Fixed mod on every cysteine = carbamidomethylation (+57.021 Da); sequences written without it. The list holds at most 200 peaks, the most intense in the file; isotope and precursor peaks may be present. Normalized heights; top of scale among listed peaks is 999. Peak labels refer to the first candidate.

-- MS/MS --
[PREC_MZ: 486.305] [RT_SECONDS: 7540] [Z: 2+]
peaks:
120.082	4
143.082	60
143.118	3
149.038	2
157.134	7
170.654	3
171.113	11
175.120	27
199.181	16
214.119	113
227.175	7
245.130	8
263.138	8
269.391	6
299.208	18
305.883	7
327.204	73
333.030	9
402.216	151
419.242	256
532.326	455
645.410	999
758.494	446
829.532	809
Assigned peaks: y1 +R at 175.120; y3 +PF at 419.242; y4 +I at 532.326; y5 +I at 645.410; y6 +I at 758.494; y7 +A at 829.532; b1 +[+43.0058]-V at 143.082; b2 +A at 214.119; b3 +I at 327.204; y3-NH3 at 402.216; a3 at 299.208; internal II-CO at 199.181; internal II at 227.175; internal PF at 245.130; imm(F) at 120.082
Suggested sequence: [+43.0058]-VAIIIPFR
Chance of being right: 85%
Competing matches: something else (15%)
Modifications: carbamylation on the N-terminus
Chemical formula: C47H78N12O10
Theoretical neutral mass: 970.5964 Da
Matched intensity: 98%
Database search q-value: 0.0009
Precursor neutral mass: 970.595 Da
Residues the ladder does not order: P6-F7

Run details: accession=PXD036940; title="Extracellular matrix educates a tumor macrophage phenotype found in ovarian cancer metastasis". Species: Homo sapiens. Decellularized tissue sections; ECM enriched, solubilized in 8 M urea, reduced, alkylated, Lys-C and trypsin digested; label-free nanoUPLC-MS/MS (Orbitrap), Mascot search. Sample details: clinical group: ovarian cancer metastasis; extract: ECM enrichment, urea solubilization, trypsin digest. Protease used: trypsin. The spectra were recorded on Q Exactive.